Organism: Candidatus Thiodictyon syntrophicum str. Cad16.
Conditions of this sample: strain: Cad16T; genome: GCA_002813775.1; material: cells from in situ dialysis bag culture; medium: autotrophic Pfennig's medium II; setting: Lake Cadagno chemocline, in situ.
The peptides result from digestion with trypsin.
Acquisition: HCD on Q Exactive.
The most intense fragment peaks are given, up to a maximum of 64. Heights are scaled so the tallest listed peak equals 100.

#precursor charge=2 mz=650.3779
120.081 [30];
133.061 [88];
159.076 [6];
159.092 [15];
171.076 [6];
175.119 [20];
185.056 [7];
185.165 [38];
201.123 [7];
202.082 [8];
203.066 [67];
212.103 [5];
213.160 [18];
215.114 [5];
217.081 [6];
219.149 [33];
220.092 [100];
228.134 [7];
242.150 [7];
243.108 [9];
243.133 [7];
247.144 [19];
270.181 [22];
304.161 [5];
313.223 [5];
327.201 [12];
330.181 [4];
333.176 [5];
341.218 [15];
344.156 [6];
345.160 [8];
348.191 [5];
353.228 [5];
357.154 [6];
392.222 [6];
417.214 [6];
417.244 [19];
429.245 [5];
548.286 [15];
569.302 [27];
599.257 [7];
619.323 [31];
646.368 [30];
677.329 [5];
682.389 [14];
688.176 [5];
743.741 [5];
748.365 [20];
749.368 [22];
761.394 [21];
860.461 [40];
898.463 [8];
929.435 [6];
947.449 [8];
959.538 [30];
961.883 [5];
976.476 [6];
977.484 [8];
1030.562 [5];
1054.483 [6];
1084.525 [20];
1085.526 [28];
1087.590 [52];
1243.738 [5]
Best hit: VIGAVVDVQFPR 0.99
Modified residues: none
Formula: C60H98N16O16
Theoretical neutral mass: 1298.7347 Da
Precursor mass error: +5.1 ppm
Share of listed intensity explained: 33%
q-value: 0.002
Termini: one end was not made by the enzyme
Fragment matches:
120.081 [30] = imm F;
133.061 [88] = unassigned;
159.076 [6] = unassigned;
159.092 [15] = unassigned;
171.076 [6] = unassigned;
175.119 [20] = y1;
185.056 [7] = unassigned;
185.165 [38] = a2;
201.123 [7] = unassigned;
202.082 [8] = unassigned;
203.066 [67] = unassigned;
212.103 [5] = unassigned;
213.160 [18] = b2;
215.114 [5] = unassigned;
217.081 [6] = unassigned;
219.149 [33] = unassigned;
220.092 [100] = unassigned;
228.134 [7] = internal GAV;
242.150 [7] = internal IGA;
243.108 [9] = unassigned;
243.133 [7] = unassigned;
247.144 [19] = unassigned;
270.181 [22] = b3;
304.161 [5] = unassigned;
313.223 [5] = a4;
327.201 [12] = internal GAVV;
330.181 [4] = unassigned;
333.176 [5] = unassigned;
341.218 [15] = b4;
344.156 [6] = unassigned;
345.160 [8] = unassigned;
348.191 [5] = unassigned;
353.228 [5] = unassigned;
357.154 [6] = unassigned;
392.222 [6] = unassigned;
417.214 [6] = unassigned;
417.244 [19] = unassigned;
429.245 [5] = unassigned;
548.286 [15] = unassigned;
569.302 [27] = unassigned;
599.257 [7] = unassigned;
619.323 [31] = unassigned;
646.368 [30] = y5;
677.329 [5] = unassigned;
682.389 [14] = unassigned;
688.176 [5] = unassigned;
743.741 [5] = unassigned;
748.365 [20] = unassigned;
749.368 [22] = unassigned;
761.394 [21] = y6;
860.461 [40] = y7;
898.463 [8] = unassigned;
929.435 [6] = unassigned;
947.449 [8] = unassigned;
959.538 [30] = y8;
961.883 [5] = unassigned;
976.476 [6] = unassigned;
977.484 [8] = unassigned;
1030.562 [5] = y9;
1054.483 [6] = unassigned;
1084.525 [20] = unassigned;
1085.526 [28] = unassigned;
1087.590 [52] = y10;
1243.738 [5] = unassigned